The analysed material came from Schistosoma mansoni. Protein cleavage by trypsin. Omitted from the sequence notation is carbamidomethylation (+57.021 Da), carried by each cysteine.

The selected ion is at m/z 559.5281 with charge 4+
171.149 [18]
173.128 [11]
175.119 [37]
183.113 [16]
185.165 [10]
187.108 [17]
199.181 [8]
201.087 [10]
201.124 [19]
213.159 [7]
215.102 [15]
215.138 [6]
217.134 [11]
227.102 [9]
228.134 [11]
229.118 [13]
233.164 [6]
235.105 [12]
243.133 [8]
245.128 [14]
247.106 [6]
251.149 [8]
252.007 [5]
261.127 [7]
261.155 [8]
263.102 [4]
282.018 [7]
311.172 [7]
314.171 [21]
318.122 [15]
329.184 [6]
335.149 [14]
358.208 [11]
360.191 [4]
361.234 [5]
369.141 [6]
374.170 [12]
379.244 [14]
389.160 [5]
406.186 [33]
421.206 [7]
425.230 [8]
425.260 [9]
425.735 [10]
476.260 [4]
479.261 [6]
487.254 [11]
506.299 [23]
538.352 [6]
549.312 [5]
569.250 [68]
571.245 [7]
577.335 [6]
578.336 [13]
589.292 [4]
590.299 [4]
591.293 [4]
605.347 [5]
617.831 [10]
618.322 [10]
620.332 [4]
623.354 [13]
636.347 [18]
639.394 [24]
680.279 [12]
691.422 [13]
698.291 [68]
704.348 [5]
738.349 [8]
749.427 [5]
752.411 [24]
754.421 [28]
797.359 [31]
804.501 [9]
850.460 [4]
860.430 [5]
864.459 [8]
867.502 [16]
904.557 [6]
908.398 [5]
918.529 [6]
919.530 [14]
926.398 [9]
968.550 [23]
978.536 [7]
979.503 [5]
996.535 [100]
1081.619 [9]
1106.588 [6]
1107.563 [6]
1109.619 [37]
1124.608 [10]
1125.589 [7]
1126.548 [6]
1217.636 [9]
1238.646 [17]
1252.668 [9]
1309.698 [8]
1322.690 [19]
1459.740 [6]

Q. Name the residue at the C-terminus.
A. Arginine, R.

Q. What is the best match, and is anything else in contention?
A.
#1 KLHPEFPFIEAEVEYACR (0.99)

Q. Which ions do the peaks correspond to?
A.
- 175.119: y1
- 201.087: int(EA)
- 201.124: int(EV-CO)
- 215.138: int(IE-CO)
- 217.134: int(FP-CO)
- 227.102: int(PE)
- 229.118: int(EV)
- 235.105: int(YA)
- 243.133: int(IE)
- 245.128: int(FP)
- 251.149: int(LH)
- 314.171: int(IEA)
- 318.122: y2-NH3
- 335.149: y2
- 361.234: b3-H2O
- 374.170: int(PEF)
- 379.244: b3
- 389.160: y3-NH3
- 406.186: y3
- 425.230: b7(2+)
- 487.254: int(PFIE)
- 569.250: y4
- 605.347: b5
- 680.279: y5-H2O
- 698.291: y5
- 752.411: b6
- 797.359: y6
- 908.398: y7-H2O
- 926.398: y7
- 978.536: b8-H2O
- 979.503: b8-NH3
- 996.535: b8
- 1081.619: a9
- 1109.619: b9
- 1238.646: b10
- 1309.698: b11

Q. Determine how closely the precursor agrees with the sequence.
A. Against the calculated m/z of 559.5280, the error is +0.1 ppm.

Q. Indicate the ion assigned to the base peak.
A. m/z 996.535 is b8: the first 8 residues (KLHPEFPF), charge 1+.

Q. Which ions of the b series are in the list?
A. b3, b5, b6, b7, b8, b9, b10 and b11.